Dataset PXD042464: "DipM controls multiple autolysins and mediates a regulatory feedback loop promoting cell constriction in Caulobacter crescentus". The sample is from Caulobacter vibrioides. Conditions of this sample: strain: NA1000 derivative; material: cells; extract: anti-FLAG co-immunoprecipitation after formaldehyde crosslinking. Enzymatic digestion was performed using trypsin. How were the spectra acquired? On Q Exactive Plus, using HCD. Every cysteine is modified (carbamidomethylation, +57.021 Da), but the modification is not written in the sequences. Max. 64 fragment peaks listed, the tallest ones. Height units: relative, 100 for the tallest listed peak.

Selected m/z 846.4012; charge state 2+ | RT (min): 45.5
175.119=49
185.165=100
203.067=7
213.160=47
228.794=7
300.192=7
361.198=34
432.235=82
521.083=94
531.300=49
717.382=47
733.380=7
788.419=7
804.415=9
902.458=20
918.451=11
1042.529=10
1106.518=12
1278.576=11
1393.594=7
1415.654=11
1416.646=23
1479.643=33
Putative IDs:
#1 IVSDGNGM(+15.99)NAWVAWR (prob. 99%)
PTMs: oxidation on M8
Elemental formula: C74H110N22O22S
Mass error: -0.4 ppm
Explained intensity: 72%
Cleavages seen: 10 of 14
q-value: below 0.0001
Protein's organism: Gallus gallus
Observed mass: 1690.788 Da
Ions assigned: {"y1+": 175.119, "y2+": 361.198, "y3+": 432.235, "y4+": 531.300, "y5+": 717.382, "y6+": 788.419, "y7+": 902.458, "y9+": 1106.518, "y13+": 1479.643, "b2+": 213.160, "b3+": 300.192, "a2+": 185.165, "SD internal": 203.067}